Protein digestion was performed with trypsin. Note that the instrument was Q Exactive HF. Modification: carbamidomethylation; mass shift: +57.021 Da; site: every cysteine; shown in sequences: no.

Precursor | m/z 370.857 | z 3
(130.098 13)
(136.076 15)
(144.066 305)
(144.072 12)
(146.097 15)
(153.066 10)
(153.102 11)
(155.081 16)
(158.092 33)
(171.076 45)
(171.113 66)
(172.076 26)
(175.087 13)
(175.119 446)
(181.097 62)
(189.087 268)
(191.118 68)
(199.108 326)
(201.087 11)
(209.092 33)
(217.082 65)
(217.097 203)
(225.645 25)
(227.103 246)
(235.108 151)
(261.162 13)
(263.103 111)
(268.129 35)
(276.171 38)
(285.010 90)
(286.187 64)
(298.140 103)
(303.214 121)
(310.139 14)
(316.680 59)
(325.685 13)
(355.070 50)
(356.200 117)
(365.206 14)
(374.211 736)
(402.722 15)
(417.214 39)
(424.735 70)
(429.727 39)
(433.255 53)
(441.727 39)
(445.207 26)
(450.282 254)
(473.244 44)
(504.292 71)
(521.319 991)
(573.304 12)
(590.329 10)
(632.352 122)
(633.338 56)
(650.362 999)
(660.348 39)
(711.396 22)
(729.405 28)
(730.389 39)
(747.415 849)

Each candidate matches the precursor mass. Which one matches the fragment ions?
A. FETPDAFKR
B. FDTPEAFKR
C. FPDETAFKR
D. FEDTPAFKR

(B)

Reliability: 0.99
Fragment matches: 158.092: y1-NH3, 171.113: TP-CO internal, 175.119: y1, 181.097: TP-H2O internal, 189.087: DT-CO internal, 199.108: TP internal, 201.087: EA internal, 209.092: PE-H2O internal, 217.082: DT internal, 225.645: y3²⁺, 227.103: PE internal, 235.108: a2, 261.162: y4²⁺, 263.103: b2, 276.171: FK internal, 286.187: y2-NH3, 298.140: PEA internal, 303.214: y2, 316.680: y5-H2O²⁺, 325.685: y5²⁺, 365.206: y6-H2O²⁺, 374.211: y6²⁺, 424.735: y7²⁺, 433.255: y3-NH3, 445.207: PEAF internal, 450.282: y3, 473.244: y8-H2O²⁺, 504.292: y4-NH3, 521.319: y4, 573.304: PEAFK internal, 632.352: y5-H2O, 633.338: y5-NH3, 650.362: y5, 729.405: y6-H2O, 730.389: y6-NH3, 747.415: y6